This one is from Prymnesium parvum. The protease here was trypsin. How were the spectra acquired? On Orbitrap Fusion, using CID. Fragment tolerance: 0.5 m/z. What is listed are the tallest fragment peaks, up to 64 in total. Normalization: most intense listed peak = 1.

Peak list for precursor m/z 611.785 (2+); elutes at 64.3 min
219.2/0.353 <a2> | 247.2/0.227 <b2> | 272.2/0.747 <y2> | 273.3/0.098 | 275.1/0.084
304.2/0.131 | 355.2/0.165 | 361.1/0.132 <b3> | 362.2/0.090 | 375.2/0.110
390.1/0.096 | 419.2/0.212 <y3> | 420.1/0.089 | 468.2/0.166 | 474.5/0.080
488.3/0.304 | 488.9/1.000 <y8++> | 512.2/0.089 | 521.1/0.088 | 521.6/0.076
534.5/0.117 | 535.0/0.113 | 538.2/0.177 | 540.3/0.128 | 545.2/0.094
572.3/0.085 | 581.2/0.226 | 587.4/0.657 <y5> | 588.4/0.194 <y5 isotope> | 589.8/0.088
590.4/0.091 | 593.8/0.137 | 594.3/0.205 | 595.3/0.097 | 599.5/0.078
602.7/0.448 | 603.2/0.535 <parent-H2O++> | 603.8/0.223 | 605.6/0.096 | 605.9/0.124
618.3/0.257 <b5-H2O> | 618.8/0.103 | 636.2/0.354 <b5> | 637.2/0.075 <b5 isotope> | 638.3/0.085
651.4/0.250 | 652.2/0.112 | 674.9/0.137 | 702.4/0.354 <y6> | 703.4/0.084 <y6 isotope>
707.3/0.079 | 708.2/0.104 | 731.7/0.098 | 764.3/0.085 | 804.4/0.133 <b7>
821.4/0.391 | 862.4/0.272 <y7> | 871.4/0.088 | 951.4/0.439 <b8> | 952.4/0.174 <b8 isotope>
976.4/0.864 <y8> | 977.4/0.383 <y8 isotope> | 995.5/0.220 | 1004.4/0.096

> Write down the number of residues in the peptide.
Number of residues: 10.

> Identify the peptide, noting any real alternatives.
{"FVNC(cam)DPAFPR": "confident"}

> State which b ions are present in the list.
b2, b3, b5, b7 and b8.

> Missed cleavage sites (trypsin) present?
It has none.